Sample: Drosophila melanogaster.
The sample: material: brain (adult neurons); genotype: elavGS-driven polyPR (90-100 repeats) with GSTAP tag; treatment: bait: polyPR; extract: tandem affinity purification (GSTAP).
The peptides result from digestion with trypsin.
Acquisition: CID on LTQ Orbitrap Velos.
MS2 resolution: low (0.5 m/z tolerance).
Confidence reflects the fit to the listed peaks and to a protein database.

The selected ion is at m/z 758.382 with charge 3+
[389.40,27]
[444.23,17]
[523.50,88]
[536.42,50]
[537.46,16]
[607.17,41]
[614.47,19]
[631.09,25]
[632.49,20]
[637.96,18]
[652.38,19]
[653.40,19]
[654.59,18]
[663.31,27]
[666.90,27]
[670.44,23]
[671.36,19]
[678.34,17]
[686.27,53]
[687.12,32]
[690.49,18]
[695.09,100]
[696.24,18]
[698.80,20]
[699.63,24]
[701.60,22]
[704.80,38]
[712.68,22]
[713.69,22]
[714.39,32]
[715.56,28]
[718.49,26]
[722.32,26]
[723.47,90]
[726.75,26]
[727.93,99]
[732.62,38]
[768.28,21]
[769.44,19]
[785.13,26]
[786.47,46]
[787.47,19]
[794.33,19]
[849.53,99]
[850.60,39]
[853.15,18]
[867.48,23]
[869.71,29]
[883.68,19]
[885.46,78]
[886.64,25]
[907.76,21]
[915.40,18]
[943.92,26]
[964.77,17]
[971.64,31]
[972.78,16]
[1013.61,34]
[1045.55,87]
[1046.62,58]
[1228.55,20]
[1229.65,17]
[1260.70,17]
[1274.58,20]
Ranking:
#1 (cam)-GSLEDQVVQTNPVLEAFGNAK - 35%
#2 GSLE(cam)DQVVQTNPVLEAFGNAK - 20%
#3 GSLED(cam)QVVQTNPVLEAFGNAK - 10%
Positional isomers that this scan does not fully resolve.
Measured neutral mass: 2272.124 Da
Peak annotations for the leading candidate: 389.40 y4 | 444.23 b4 | 523.50 y10^2+ | 536.42 y5 | 537.46 y5 M+1 | 607.17 y6 | 631.09 y12^2+ | 663.31 b12^2+ | 670.44 b6-NH3 | 695.09 y13^2+ | 718.49 y7-H2O | 786.47 b7 | 787.47 b7 M+1 | 794.33 y15^2+ | 849.53 y8 | 850.60 y8 M+1 | 867.48 b8-H2O | 869.71 b16^2+ | 885.46 b8 | 886.64 b8 M+1 | 915.40 y17^2+ | 971.64 b18^2+ | 1013.61 b9 | 1045.55 y10 | 1046.62 y10 M+1 | 1228.55 b11 | 1229.65 b11 M+1 | 1260.70 y12